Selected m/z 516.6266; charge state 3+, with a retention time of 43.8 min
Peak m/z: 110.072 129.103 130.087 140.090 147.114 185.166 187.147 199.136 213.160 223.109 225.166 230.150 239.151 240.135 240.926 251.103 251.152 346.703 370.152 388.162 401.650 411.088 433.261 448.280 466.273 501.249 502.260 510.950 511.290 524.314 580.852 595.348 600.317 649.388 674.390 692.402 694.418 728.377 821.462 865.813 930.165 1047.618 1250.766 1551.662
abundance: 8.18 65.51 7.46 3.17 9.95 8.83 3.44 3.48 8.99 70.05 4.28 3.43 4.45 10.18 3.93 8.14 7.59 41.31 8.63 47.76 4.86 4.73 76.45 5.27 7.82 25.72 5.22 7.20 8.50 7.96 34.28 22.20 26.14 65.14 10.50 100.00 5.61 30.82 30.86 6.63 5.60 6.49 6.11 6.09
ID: SYHLVQKPFSLTK
Match confidence: very strong, 99%
Formula: C73H114N18O19 | Calculated mass: 1546.8508 Da | Source protein: FAST kinase domain-containing protein 4 (TBRG4, Q969Z0) | Neutral mass: 1546.858 Da | Stretches of unproven order: S1-Y2, S10-T12
Fragment annotation: 147.114 y1 | 448.280 y4 | 595.348 y5 | 692.402 y6 | 346.703 y6^2+ | 1047.618 y9 | 524.314 y9^2+ | 580.852 y10^2+ | 649.388 y11^2+ | 433.261 y11^3+ | 251.103 b2 | 388.162 b3 | 501.249 b4 | 600.317 b5 | 728.377 b6 | 129.103 y1-H2O | 130.087 y1-NH3 | 230.150 y2-H2O | 674.390 y6-H2O | 466.273 y8-NH3^2+ | 370.152 b3-H2O | 223.109 a2 | 510.950 precursor-NH3^3+ | 185.166 internal LV-CO | 213.160 internal LV | 251.152 internal HL | 110.072 Imm-H

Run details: The sample comes from Homo sapiens. The experiment used HCD for fragmentation.